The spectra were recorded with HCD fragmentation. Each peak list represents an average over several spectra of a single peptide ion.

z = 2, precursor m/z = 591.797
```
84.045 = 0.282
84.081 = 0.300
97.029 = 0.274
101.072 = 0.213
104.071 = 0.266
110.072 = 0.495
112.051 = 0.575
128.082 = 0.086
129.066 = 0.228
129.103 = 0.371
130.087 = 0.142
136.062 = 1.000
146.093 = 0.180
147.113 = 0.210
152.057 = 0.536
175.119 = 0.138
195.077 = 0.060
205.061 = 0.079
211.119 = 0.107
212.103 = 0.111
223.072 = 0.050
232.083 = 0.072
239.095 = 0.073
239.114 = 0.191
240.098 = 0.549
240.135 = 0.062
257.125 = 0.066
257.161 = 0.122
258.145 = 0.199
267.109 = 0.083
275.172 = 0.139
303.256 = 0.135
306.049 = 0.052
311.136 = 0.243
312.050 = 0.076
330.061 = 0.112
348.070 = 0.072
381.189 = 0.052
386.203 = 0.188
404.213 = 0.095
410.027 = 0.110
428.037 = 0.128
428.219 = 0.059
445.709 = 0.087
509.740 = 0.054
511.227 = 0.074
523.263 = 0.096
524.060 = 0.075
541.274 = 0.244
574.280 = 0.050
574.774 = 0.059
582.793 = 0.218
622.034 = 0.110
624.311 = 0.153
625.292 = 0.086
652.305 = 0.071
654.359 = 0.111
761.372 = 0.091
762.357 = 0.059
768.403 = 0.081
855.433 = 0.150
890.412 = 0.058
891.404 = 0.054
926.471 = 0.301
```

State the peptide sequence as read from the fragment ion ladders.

At charge 2+, a precursor m/z of 591.797 gives a neutral mass of 1181.579 Da.

y series, reading in from the C-terminus, initial value water plus a proton (19.018):
y1 147.113: +128.095 = K
y2 275.172: +128.059 = Q
y3 404.213: +129.041 = E
y4 541.274: +137.061 = H
y5 654.359: +113.085 = L/I
y6 768.403: +114.044 = N
y7 855.433: +87.030 = S
y8 926.471: +71.038 = A
Interval from the last y ion to the full peptide (MH+): 256.12 = perhaps Q + Q

These steps get as far as [gap 256.12]ASNLHEQK, leaving the gaps open. Any L could be I.

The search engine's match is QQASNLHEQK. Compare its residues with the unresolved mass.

- QQ: calculated 256.117, observed 256.12
The whole peptide comes to 1181.579 Da, against 1181.579 measured.

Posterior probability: 99%
Fragment matches: {"147.113": "y1", "275.172": "y2", "404.213": "y3", "541.274": "y4", "654.359": "y5", "768.403": "y6", "855.433": "y7", "428.219": "y7(2+)", "926.471": "y8", "257.125": "b2", "129.103": "y1-H2O", "130.087": "y1-NH3", "257.161": "y2-H2O", "258.145": "y2-NH3", "386.203": "y3-H2O", "523.263": "y4-H2O", "239.114": "b2-H2O", "240.098": "b2-NH3", "311.136": "b3-NH3", "511.227": "b5-H2O", "624.311": "b6-H2O", "625.292": "b6-NH3", "761.372": "b7-H2O", "762.357": "b7-NH3", "381.189": "b7-H2O(2+)", "890.412": "b8-H2O", "891.404": "b8-NH3", "445.709": "b8-H2O(2+)", "509.740": "b9-H2O(2+)", "101.072": "a1", "582.793": "prec-H2O(2+)", "267.109": "HE internal", "84.045": "imm. E-H2O", "84.081": "imm. K-NH3", "110.072": "imm. H"}